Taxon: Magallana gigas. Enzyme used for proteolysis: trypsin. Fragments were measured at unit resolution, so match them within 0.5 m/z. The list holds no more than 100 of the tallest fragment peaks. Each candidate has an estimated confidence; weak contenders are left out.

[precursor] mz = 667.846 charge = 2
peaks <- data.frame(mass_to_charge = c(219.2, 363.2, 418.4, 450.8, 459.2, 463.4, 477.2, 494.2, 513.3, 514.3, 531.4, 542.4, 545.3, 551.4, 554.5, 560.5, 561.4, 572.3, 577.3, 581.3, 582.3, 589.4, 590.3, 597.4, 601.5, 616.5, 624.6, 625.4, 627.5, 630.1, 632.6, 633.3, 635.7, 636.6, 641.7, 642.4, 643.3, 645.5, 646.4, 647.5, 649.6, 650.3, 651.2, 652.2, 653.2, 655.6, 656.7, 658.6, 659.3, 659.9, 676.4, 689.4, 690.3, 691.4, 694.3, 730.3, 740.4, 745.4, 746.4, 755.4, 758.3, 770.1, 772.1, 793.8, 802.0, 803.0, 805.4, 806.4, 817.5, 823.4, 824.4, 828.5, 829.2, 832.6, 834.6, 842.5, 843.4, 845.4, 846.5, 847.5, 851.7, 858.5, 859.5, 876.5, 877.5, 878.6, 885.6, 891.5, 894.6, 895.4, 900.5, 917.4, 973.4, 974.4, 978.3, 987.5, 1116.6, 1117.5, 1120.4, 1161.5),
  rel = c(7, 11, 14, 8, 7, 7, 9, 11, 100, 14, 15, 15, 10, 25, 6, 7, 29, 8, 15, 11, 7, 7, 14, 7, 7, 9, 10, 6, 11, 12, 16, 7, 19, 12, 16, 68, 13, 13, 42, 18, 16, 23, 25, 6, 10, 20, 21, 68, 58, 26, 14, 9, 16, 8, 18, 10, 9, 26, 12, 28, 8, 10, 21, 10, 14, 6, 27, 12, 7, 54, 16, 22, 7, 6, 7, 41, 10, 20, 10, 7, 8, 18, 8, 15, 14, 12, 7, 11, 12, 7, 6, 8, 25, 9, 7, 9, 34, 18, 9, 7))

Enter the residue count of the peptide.
The peptide has 12 residues.

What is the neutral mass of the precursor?
In daltons, 1333.677, from (m/z − 1.00728) × 2.

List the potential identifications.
{"AM[Oxidation]EELVDLGLTK": "99%"}

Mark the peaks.
219.2 b2; 418.4 y4; 459.2 b4-H2O; 477.2 b4; 513.3 y5-H2O; 514.3 y5-H2O iso1; 531.4 y5; 572.3 b5-H2O; 590.3 b5; 632.6 y11++; 646.4 y6; 647.5 y6 iso1; 658.6 parent-H2O++; 689.4 b6; 745.4 y7; 746.4 y7 iso1; 858.5 y8; 859.5 y8 iso1; 917.4 b8; 987.5 y9; 1116.6 y10; 1117.5 y10 iso1

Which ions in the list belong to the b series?
b2, b4, b5, b6 and b8.

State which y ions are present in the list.
y4, y5, y6, y7, y8, y9, y10 and y11.

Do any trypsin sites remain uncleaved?
No, none.

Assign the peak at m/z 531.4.
Peak at m/z 531.4, assigned y5: the last 5 residues (LGLTK), charge 1+.